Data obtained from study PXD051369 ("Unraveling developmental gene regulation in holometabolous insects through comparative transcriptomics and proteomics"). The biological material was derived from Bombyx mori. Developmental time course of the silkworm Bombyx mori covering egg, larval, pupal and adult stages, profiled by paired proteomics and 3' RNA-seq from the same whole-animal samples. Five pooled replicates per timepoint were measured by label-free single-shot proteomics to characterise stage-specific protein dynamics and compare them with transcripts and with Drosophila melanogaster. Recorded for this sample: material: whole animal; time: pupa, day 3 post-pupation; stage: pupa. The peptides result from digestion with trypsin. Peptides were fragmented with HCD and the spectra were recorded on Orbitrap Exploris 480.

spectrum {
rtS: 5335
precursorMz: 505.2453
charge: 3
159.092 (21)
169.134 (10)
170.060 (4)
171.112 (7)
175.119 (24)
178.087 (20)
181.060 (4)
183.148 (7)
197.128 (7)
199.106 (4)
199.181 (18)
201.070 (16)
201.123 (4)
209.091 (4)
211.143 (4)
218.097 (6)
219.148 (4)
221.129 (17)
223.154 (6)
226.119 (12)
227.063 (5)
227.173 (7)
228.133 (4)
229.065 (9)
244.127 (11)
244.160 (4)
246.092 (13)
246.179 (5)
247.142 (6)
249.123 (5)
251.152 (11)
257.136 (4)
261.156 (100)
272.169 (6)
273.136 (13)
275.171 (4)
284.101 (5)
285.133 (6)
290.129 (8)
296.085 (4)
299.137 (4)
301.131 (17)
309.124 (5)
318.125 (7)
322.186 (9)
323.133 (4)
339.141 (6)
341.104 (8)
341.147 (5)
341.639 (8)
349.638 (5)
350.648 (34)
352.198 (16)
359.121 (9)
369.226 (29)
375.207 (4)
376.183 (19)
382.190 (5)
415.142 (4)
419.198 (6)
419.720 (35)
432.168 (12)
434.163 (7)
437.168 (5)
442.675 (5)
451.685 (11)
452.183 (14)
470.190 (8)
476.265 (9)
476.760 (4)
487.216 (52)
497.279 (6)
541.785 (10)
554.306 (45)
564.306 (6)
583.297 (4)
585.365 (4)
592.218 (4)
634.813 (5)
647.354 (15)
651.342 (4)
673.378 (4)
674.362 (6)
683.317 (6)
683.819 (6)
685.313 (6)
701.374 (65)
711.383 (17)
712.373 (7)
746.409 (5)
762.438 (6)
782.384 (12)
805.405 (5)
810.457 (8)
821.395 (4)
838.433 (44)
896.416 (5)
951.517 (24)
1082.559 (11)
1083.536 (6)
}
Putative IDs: {"MNWMLHFGQPPR": 0.99}
PTMs: none | Formula: C69H100N20O15S2 | Theoretical neutral mass: 1512.7118 Da | Mass error: +1.5 ppm | Intensity explained: 34% | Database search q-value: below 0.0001 | From protein: 2-hydroxyacyl-CoA lyase (692884, Q2F5Z5) | Precursor neutral mass: 1512.714 Da
Peak annotations: 701.37 (y6); 554.31 (y5); 838.43 (y7); 419.72 (y7²⁺); 369.23 (y3); 951.52 (y8); 175.12 (y1); 159.09 (immonium W); 352.20 (y3-NH3); 246.09 (b2); 432.17 (b3); 1082.56 (y9); 541.79 (y9²⁺); 229.07 (b2-NH3); 476.27 (y8²⁺); 272.17 (y2); 218.10 (a2); 497.28 (y4); 382.19 (internal-MLH); 415.14 (b3-NH3)